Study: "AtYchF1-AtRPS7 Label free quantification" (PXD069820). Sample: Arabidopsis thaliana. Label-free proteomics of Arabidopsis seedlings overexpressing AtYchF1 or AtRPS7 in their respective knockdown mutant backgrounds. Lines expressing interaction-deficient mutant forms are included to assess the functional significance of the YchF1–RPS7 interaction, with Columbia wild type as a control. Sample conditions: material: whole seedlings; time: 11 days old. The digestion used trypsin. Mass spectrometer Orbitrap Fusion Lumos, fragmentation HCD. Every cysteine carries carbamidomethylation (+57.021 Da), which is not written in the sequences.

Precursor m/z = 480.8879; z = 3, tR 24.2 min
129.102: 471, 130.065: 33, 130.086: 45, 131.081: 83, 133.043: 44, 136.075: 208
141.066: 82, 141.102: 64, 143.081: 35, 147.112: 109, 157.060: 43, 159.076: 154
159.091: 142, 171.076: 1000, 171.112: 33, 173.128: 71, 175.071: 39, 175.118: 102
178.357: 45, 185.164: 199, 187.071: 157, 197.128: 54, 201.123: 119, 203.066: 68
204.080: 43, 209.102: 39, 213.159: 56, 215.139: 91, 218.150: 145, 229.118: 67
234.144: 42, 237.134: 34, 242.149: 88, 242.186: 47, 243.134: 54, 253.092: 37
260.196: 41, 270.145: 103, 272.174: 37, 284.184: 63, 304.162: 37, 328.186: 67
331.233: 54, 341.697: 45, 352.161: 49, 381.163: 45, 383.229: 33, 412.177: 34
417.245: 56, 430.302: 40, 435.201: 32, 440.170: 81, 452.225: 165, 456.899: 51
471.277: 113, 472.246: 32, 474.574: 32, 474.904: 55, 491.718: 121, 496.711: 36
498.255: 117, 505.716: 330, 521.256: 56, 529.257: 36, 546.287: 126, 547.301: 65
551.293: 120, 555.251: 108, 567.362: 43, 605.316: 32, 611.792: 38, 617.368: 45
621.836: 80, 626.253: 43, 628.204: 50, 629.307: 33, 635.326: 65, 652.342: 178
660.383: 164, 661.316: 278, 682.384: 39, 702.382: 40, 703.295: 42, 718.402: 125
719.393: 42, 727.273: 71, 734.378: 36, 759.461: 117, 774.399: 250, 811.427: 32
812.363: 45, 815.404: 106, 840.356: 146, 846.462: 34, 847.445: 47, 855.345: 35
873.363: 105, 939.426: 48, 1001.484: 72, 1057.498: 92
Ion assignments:
133.043  a1
136.075  imm(Y)
159.091  imm(W)
175.118  y1
204.080  a2
412.177  a4
435.201  y3-NH3
440.170  b4
452.225  y3
551.293  y4
626.253  b5
652.342  y5
815.404  y6
1001.484  y7
Possible identities:
  CAAHWYTVNYR, 99%
Molecular formula: C65H89N19O17S | Calculated mass: 1439.6405 Da | Precursor error: +1.0 ppm | Intensity explained: 15%